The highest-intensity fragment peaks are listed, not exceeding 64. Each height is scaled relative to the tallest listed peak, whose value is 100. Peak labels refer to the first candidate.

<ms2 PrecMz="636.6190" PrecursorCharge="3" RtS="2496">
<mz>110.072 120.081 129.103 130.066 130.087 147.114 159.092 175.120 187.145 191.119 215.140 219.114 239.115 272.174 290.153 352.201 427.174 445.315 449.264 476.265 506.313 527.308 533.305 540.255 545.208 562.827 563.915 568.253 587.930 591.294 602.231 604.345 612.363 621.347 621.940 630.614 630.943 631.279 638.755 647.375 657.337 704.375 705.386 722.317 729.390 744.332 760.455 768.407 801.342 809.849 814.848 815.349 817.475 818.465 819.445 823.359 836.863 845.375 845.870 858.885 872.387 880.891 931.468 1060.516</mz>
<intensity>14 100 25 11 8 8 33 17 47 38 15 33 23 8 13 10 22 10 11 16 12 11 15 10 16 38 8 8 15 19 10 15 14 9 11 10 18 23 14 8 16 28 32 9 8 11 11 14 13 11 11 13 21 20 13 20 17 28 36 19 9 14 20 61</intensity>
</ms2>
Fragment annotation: immonium F = 120.081; y_1 = 175.120; a_2 = 191.119; b_2 = 219.114; b_3 = 290.153; y_5 = 533.305; y_16+++ = 563.915; y_6 = 604.345; parent-H2O+++ = 630.614; parent-NH3+++ = 630.943; parent-NH3+++ 13C = 631.279; y_7 = 705.386; y_14++ = 744.332; y_15-NH3++ = 801.342; y_15++ = 809.849; y_8 = 819.445; y_16-NH3++ = 836.863; y_16++ = 845.375; y_16++ 13C = 845.870; y_17-NH3++ = 872.387; y_17++ = 880.891; y_9-NH3 = 931.468
Shortlist:
1. FAAMAEIMGENTAGLSTR, carrying a calcium ion in place of two protons (+37.947 Da) at an undetermined site | 90%
Neutral mass: 1906.835 Da

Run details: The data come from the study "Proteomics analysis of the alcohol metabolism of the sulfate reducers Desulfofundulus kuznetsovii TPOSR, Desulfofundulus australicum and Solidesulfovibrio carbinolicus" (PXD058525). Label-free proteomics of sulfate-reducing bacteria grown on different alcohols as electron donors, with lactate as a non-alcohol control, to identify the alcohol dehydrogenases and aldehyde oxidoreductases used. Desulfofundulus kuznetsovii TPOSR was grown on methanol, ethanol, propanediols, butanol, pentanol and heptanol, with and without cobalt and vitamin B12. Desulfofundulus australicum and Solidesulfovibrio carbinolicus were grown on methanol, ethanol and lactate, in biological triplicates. Experimental condition: material: cells; genotype: wild type; treatment: electron donor: methanol; dose: 20 mM; medium: sulfate basal medium with cobalt and vitamin B12; time: mid-exponential phase. Digestion of the proteins employed trypsin. Fragmentation: HCD; instrument: Orbitrap Exploris 480.